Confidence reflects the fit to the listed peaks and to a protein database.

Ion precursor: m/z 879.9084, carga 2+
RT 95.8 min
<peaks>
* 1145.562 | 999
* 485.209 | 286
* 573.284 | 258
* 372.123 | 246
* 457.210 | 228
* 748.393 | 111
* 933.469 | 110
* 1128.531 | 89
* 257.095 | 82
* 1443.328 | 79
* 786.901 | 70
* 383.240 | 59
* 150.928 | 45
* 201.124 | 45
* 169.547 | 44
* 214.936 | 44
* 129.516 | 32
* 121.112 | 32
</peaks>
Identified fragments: b(2)+ at 257.10, b(3)+ at 372.12, y(3)+ at 383.24, a(4)+ at 457.21, b(4)+ at 485.21, y(10)++ at 573.28, y(6)+ at 748.39, y(8)+ at 933.47, y(10)-NH3+ at 1128.53, y(10)+ at 1145.56
Hits:
#1 C(pyrocam)IDLEPDNATTYVHK | 0.75
Neutral mass: 1757.802 Da

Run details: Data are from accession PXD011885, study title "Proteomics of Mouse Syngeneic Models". This one is from Mus musculus. Sample conditions: strain: F9; tumor type: teratocarcinoma; extract: membrane-enriched fraction. Protease: trypsin. Data were collected with HCD fragmentation on Q Exactive.